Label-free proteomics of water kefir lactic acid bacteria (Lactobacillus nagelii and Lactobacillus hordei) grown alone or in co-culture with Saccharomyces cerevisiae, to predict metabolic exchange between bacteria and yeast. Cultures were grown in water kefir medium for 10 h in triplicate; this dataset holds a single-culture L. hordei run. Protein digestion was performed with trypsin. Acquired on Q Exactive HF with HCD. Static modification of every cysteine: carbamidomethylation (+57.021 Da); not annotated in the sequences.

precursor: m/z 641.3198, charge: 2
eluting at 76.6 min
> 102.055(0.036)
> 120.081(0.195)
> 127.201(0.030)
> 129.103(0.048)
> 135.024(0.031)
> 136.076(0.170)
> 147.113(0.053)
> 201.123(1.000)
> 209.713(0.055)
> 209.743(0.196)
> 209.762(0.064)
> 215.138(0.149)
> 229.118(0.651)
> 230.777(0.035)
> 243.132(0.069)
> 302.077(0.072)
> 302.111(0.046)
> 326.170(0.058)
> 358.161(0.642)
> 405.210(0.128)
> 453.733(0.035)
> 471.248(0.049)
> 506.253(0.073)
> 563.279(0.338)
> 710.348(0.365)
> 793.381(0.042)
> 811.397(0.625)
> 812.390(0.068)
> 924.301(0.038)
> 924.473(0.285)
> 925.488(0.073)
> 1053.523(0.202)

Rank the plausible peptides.
#1 DLEITFGTGNSK, probability 99%

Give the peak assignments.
[(102.055, "imm E"), (120.081, "imm F"), (129.103, "y1-H2O"), (147.113, "y1"), (201.123, "a2"), (215.138, "internal IT"), (229.118, "b2"), (243.132, "internal LE"), (358.161, "b3"), (405.210, "y4"), (453.733, "y9-H2O++"), (471.248, "b4"), (506.253, "y5"), (563.279, "y6"), (710.348, "y7"), (793.381, "y8-H2O"), (811.397, "y8"), (924.473, "y9"), (1053.523, "y10")]

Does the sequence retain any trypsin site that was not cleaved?
There are none.

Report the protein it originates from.
Peptide ABC transporter ATP-binding protein (BSQ49_05410, A0A3Q8CK75, Liquorilactobacillus hordei), residues 14 to 25.

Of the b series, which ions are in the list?
b2, b3 and b4.